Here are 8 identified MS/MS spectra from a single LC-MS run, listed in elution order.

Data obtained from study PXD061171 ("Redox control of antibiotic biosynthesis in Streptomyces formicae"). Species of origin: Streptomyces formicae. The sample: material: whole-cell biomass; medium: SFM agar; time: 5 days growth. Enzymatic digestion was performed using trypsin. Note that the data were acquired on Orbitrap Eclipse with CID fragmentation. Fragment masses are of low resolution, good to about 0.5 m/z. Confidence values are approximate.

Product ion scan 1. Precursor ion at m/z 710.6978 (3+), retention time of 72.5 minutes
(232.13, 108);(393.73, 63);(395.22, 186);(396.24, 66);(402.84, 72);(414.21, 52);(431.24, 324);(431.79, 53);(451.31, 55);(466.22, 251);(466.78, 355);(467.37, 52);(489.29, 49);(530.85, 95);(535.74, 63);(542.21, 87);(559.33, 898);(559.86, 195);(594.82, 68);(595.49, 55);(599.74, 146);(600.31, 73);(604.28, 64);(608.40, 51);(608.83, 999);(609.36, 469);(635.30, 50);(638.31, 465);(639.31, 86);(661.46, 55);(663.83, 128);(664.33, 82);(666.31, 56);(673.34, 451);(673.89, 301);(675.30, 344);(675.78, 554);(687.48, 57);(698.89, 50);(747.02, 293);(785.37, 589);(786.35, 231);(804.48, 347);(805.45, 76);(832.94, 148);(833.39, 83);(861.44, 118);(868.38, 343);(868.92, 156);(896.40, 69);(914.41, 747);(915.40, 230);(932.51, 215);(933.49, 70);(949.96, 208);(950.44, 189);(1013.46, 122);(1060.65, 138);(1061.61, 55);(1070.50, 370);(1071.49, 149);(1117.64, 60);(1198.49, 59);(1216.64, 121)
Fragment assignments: 232.13 -> y2 | 395.22 -> y3 | 396.24 -> y3 iso1 | 431.24 -> b6++ | 466.22 -> y4 | 466.78 -> b7++ | 489.29 -> b2 | 530.85 -> b8++ | 535.74 -> y10++ | 559.33 -> b9++ | 599.74 -> y11++ | 604.28 -> b3 | 608.83 -> b10++ | 635.30 -> y12++ | 638.31 -> y6 | 639.31 -> y6 iso1 | 663.83 -> y13++ | 673.34 -> b11++ | 687.48 -> b4-H2O | 747.02 -> b12++ | 785.37 -> y7 | 786.35 -> y7 iso1 | 804.48 -> b5 or b13++ | 832.94 -> b14++ | 861.44 -> b6 | 868.38 -> b15++ | 896.40 -> y8-H2O | 914.41 -> y8 | 915.40 -> y8 iso1 | 932.51 -> b7 | 933.49 -> b7 iso1 | 949.96 -> b16++ | 1013.46 -> y9 | 1060.65 -> b8 | 1061.61 -> b8 iso1 | 1070.50 -> y10 | 1071.49 -> y10 iso1 | 1117.64 -> b9 | 1198.49 -> y11 | 1216.64 -> b10
First choice: [TMTpro]-LADTVGAQGVEFN[Deamidated]GAYGR
Confidence: good

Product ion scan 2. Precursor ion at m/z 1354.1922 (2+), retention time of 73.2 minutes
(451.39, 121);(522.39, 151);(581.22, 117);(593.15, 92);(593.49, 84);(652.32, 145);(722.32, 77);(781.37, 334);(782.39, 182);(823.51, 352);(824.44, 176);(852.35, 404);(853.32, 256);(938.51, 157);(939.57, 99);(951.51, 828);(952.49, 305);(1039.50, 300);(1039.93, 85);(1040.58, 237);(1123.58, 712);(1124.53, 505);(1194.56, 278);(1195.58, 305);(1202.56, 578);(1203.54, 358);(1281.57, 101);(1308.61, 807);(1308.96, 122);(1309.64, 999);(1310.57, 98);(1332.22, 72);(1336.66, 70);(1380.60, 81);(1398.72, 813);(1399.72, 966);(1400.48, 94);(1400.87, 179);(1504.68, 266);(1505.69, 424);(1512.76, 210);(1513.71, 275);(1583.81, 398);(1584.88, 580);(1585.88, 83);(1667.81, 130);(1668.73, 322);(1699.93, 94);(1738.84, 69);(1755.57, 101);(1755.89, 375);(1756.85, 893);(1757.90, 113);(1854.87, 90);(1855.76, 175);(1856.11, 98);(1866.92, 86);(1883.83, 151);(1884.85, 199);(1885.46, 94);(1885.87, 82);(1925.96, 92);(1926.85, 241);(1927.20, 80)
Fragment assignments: 451.39 -> y1 | 522.39 -> y2 | 581.22 -> b2 | 593.49 -> y3 | 652.32 -> b3 | 722.32 -> y4 | 781.37 -> b4 | 782.39 -> b4 iso1 | 823.51 -> y5 | 852.35 -> b5 | 853.32 -> b5 iso1 | 938.51 -> y6 | 939.57 -> y6 iso1 | 951.51 -> b6 | 952.49 -> b6 iso1 | 1039.50 -> y7 | 1123.58 -> b8 | 1124.53 -> b8 iso1 | 1194.56 -> b9 | 1202.56 -> y8 | 1203.54 -> y8 iso1 | 1308.61 -> b10 | 1398.72 -> y10 | 1504.68 -> b12 | 1512.76 -> y11 | 1583.81 -> y12 | 1667.81 -> b13 | 1738.84 -> y14-NH3 | 1755.89 -> y14 | 1854.87 -> y15 | 1866.92 -> b15-NH3 | 1883.83 -> b15 | 1884.85 -> b15 iso1 | 1925.96 -> y16
First choice: [TMTpro]-EFAEAVGDANPVYTDTEAAK[TMTpro] at M+1
Confidence: firm

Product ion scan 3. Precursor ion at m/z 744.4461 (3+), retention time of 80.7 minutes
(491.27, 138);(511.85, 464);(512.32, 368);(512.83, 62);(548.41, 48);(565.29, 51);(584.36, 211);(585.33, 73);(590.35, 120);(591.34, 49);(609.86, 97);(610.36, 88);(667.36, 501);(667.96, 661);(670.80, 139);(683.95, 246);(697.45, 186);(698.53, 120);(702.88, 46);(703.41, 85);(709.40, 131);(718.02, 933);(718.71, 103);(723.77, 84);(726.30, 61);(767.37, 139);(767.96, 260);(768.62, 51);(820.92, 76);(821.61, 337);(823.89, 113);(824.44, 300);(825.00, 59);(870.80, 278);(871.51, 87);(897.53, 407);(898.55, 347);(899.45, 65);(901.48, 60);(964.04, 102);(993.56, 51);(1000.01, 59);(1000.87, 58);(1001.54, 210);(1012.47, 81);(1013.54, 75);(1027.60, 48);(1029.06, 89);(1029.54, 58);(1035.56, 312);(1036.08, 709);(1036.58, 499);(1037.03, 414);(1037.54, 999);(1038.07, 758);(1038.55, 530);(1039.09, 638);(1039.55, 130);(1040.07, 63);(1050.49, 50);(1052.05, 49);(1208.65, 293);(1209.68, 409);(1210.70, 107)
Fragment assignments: 491.27 -> b1 | 511.85 -> b3++ | 584.36 -> y6 | 585.33 -> y6 iso1 | 590.35 -> b2 | 591.34 -> b2 iso1 | 609.86 -> b5++ | 667.36 -> b6++ | 697.45 -> y7 | 703.41 -> b7++ | 767.37 -> b8++ | 820.92 -> y13++ | 824.44 -> b9++ | 870.80 -> y14++ | 897.53 -> y9 | 1012.47 -> y10 | 1029.06 -> b14++ | 1208.65 -> y12
First choice: [TMTpro]-WVK[TMTpro]PVDAELPGLAAR at M+1
Confidence: firm

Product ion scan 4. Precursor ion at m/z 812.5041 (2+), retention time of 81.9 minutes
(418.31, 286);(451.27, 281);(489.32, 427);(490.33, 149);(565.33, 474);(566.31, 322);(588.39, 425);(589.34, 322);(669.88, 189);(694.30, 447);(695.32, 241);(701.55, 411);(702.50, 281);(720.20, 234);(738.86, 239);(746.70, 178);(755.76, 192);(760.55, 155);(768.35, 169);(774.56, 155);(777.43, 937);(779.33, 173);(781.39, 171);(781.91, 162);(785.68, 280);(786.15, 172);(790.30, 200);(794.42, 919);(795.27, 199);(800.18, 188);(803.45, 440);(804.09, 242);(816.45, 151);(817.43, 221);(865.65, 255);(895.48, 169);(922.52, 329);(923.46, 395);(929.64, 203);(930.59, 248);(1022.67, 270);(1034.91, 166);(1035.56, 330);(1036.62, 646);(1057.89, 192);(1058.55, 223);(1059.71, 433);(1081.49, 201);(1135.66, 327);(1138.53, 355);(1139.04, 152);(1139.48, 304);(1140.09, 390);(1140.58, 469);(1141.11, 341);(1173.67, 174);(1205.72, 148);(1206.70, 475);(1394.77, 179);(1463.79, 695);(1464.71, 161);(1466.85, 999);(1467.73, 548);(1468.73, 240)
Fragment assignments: 418.31 -> b1 | 451.27 -> y1 | 489.32 -> b2 | 565.33 -> y3 | 588.39 -> b3 | 694.30 -> y4 | 695.32 -> y4 iso1 | 701.55 -> b4 | 803.45 -> precursor-H2O++ | 816.45 -> b5 | 922.52 -> y6 | 929.64 -> b6 | 1035.56 -> y7 | 1058.55 -> b7 | 1205.72 -> y9
First choice: [TMTpro]-LAVIDIEGGK[TMTpro] at M+1
Confidence: firm

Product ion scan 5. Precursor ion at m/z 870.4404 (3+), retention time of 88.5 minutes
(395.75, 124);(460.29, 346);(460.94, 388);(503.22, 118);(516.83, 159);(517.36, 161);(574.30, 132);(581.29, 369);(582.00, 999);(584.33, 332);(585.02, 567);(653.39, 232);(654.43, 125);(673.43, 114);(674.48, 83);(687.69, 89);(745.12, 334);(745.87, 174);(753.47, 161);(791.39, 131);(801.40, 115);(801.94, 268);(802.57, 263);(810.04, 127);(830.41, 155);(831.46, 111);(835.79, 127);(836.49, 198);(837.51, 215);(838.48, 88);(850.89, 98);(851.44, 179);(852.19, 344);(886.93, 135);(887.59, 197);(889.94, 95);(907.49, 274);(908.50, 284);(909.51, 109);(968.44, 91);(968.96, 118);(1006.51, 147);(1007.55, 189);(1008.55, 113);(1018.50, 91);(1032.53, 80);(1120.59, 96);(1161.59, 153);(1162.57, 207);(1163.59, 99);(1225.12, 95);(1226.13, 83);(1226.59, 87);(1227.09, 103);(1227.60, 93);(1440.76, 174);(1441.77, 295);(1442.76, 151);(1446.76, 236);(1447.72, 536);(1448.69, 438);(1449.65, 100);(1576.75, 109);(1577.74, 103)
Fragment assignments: 395.75 -> b4++ | 460.29 -> b5++ | 503.22 -> y4 | 516.83 -> b6++ | 574.30 -> y5 | 581.29 -> b7++ | 653.39 -> b3 | 654.43 -> b3 iso1 | 673.43 -> y6 | 745.12 -> b10++ | 801.40 -> b11++ | 836.49 -> y7 | 850.89 -> b12++ | 886.93 -> b13++ | 907.49 -> y8 | 1006.51 -> y9 | 1032.53 -> b6 | 1161.59 -> b7 | 1446.76 -> y13
First choice: [TMTpro]-NYAHEIEPDDLVAYVAQEAR at M+2
Confidence: firm

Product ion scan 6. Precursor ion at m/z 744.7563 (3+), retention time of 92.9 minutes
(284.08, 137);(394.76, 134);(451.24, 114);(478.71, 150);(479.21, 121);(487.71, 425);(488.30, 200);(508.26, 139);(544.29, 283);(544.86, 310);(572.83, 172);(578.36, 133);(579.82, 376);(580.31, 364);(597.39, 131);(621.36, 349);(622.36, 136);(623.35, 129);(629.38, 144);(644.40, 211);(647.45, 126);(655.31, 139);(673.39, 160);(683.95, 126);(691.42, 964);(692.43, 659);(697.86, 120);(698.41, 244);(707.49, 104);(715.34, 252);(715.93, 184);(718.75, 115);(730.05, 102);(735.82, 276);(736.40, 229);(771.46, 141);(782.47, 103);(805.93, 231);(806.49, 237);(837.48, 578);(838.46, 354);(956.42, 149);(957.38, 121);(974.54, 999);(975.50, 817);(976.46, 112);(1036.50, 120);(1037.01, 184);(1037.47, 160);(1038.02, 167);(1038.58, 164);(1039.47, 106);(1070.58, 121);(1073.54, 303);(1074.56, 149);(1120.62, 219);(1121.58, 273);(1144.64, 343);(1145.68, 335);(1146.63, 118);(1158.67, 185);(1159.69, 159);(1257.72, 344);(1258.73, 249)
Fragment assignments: 451.24 -> y3 | 487.71 -> y8++ | 508.26 -> y4 | 572.83 -> y10++ | 578.36 -> b3 | 579.82 -> b8++ | 621.36 -> y5 | 622.36 -> y5 iso1 | 629.38 -> y11++ or b9++ | 673.39 -> b4-H2O | 691.42 -> b4 | 698.41 -> b10++ | 736.40 -> y6 | 805.93 -> b12++ | 837.48 -> y7 | 838.46 -> y7 iso1 | 974.54 -> y8 or b6 | 1073.54 -> y9 | 1074.56 -> y9 iso1 | 1144.64 -> y10 | 1158.67 -> b8 | 1159.69 -> b8 iso1 | 1257.72 -> y11 or b9
First choice: [TMTpro]-ATTLPWIAVHTDLGLYR at M+1
Confidence: firm

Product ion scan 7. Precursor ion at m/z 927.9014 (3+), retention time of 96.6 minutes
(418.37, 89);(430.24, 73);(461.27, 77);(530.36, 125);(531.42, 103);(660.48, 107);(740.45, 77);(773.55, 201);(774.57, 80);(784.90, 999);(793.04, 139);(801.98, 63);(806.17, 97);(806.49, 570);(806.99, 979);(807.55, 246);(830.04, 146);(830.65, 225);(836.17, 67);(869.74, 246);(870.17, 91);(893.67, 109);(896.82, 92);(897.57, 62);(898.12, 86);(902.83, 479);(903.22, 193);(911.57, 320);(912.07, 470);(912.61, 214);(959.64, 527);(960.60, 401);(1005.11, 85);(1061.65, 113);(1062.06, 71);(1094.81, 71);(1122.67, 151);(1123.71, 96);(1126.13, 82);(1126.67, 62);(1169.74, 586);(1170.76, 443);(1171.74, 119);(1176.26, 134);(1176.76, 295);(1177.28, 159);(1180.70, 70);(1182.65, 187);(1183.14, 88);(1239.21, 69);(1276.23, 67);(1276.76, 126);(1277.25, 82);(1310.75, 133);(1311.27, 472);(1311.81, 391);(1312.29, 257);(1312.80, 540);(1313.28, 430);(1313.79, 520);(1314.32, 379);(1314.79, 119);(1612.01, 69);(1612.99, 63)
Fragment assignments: 418.37 -> b1 | 430.24 -> y5 | 660.48 -> b3 | 773.55 -> b4 | 774.57 -> b4 iso1 | 784.90 -> b12+++ | 801.98 -> y10++ | 806.99 -> b8++ | 830.04 -> y11++ | 836.17 -> b14+++ | 869.74 -> b15+++ | 911.57 -> y12++ or b10++ | 959.64 -> y7 or b5 | 1094.81 -> a6 | 1122.67 -> b6 | 1123.71 -> b6 iso1 | 1126.13 -> y15++ | 1169.74 -> y9 | 1170.76 -> y9 iso1 | 1176.26 -> b12++ | 1182.65 -> y16++ | 1612.01 -> b8 | 1612.99 -> b8 iso1
First choice: [TMTpro]-LIELWYGK[TMTpro]PLPK[TMTpro]PGTVG at M+1
Confidence: firm

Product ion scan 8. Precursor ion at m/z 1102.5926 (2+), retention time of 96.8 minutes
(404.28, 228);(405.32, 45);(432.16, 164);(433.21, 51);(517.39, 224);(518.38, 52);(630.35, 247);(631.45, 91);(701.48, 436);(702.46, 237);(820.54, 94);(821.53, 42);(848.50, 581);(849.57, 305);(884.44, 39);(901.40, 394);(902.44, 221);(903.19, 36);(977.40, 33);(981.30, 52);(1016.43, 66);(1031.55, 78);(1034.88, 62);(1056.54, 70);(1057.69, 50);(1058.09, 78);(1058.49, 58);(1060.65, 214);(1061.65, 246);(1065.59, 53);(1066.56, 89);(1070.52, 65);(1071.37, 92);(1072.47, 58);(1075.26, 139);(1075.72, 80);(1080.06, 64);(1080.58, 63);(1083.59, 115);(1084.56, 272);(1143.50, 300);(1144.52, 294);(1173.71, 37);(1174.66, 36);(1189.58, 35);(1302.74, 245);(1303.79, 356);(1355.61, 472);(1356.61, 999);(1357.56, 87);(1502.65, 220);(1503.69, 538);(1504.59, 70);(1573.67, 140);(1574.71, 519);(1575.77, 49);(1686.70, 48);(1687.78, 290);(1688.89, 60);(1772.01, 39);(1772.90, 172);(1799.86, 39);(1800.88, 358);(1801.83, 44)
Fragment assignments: 404.28 -> b1 | 405.32 -> b1 iso1 | 432.16 -> y3 | 433.21 -> y3 iso1 | 517.39 -> b2 | 518.38 -> b2 iso1 | 630.35 -> b3 | 631.45 -> b3 iso1 | 701.48 -> b4 | 702.46 -> b4 iso1 | 820.54 -> a5 | 848.50 -> b5 | 849.57 -> b5 iso1 | 884.44 -> y8-NH3 | 901.40 -> y8 | 902.44 -> y8 iso1 | 1060.65 -> b7 | 1143.50 -> y10 | 1173.71 -> b8 | 1302.74 -> b9 | 1355.61 -> y12 | 1502.65 -> y13 | 1573.67 -> y14 | 1686.70 -> y15 | 1772.01 -> b14 | 1799.86 -> y16
First choice: [TMTpro]-VILAFPDLEPGTVDC[Carbamidomethyl]PR at M+1
Confidence: firm